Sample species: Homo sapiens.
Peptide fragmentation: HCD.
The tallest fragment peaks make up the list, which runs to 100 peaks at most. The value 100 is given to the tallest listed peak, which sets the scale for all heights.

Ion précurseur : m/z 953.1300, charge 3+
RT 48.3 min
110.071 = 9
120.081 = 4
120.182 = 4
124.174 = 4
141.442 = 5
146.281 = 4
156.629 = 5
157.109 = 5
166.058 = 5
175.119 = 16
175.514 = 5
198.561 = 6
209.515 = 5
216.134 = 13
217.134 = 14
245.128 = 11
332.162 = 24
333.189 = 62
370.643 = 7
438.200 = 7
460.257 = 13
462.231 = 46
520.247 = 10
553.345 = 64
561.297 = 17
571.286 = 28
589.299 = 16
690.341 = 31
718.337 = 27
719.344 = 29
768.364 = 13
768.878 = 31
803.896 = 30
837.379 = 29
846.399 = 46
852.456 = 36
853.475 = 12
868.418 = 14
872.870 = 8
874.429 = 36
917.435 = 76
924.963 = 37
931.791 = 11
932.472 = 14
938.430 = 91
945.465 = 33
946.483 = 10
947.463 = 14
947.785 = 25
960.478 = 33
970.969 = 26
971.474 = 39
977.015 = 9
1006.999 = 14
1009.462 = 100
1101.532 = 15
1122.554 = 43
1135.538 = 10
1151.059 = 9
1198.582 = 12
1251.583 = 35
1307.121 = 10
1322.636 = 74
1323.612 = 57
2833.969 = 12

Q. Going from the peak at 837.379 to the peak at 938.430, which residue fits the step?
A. Here the gap is 101.051, a match for threonine (T) with its residue mass of 101.048.

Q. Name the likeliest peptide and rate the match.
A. PFSKEEGAAPSPTHVAELATM[+15.9949]EVESAR, probability 99%

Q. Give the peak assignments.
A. {"imm. H": 110.071, "imm. F": 120.081, "y1-H2O": 157.109, "y1": 175.119, "int SK": 216.134, "a2": 217.134, "b2": 245.128, "b3": 332.162, "y3": 333.189, "b4": 460.257, "y4": 462.231, "y5": 561.297, "b5-H2O": 571.286, "b5": 589.299, "y6": 690.341, "b6": 718.337, "b15++": 768.364, "b16++": 803.896, "y7": 837.379, "b8": 846.399, "b17++": 868.418, "y8-CH4SO": 874.429, "b9": 917.435, "b18++": 924.963, "p-CH4SO+++": 931.791, "y8": 938.430, "y9-CH4SO": 945.465, "p-NH3+++": 947.463, "b19++": 960.478, "y18++": 970.969, "y18++ iso1": 971.474, "y9": 1009.462, "b11": 1101.532, "y10": 1122.554, "b12": 1198.582, "y11": 1251.583, "y25++": 1307.121, "y12": 1322.636}

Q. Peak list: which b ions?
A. b2, b3, b4, b5, b6, b8, b9, b11, b12, b15, b16, b17, b18 and b19.

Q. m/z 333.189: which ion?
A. The ion y3 gives the peak at m/z 333.189; it corresponds to the last 3 residues (SAR), charge 1+.

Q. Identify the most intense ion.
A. Identity of m/z 1009.462: y9 - the last 9 residues (ATMEVESAR), charge 1+.